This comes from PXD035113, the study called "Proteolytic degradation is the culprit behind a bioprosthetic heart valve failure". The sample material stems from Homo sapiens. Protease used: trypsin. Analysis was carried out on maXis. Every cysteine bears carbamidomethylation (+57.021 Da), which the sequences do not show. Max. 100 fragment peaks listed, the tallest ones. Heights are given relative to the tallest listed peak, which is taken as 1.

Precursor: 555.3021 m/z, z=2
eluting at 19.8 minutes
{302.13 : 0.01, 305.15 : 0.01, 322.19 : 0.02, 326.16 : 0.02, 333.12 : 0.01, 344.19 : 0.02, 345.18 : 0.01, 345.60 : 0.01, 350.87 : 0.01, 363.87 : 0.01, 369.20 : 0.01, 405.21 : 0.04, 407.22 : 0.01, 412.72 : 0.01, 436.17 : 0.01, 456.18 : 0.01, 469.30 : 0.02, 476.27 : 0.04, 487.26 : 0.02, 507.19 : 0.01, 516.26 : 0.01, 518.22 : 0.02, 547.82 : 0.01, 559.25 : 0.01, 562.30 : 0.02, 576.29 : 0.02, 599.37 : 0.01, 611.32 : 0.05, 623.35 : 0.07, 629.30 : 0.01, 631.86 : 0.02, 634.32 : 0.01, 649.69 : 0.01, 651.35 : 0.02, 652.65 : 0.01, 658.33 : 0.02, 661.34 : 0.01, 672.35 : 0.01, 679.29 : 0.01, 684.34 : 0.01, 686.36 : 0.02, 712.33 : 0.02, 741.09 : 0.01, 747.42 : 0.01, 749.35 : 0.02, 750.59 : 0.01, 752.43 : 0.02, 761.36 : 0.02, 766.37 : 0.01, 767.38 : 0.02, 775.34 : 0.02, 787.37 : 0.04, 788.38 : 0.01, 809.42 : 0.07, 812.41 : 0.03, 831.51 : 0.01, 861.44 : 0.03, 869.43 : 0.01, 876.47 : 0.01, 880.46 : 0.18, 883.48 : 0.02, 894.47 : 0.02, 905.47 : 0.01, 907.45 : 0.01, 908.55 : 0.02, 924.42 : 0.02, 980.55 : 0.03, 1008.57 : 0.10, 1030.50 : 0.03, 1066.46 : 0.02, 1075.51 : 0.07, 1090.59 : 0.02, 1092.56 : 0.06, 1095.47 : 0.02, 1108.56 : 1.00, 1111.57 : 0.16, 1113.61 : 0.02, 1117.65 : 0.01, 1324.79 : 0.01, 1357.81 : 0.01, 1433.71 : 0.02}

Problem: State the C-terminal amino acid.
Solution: It is lysine (K).

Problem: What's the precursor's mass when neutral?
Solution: Computed: 1108.590 Da. Method: (m/z − 1.00728) × 2.

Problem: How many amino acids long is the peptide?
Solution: 9 amino acid residues.

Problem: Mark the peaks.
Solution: 476.27 y4, 623.35 y5 +F, 809.42 y6 +W, 405.21 y6²⁺, 880.46 y7 +A, 1008.57 y8 +K, 487.26 b4, 747.42 b6 +FL, 876.47 b7 +E, 345.18 y3-H2O

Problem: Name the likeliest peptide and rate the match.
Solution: TKAWFLESK
Estimated confidence: near certain

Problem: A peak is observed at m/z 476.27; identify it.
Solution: The peak at m/z 476.27 is assigned to y4, which represents the last 4 residues (LESK), charge 1+.

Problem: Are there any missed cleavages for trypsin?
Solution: n = 1; after K2.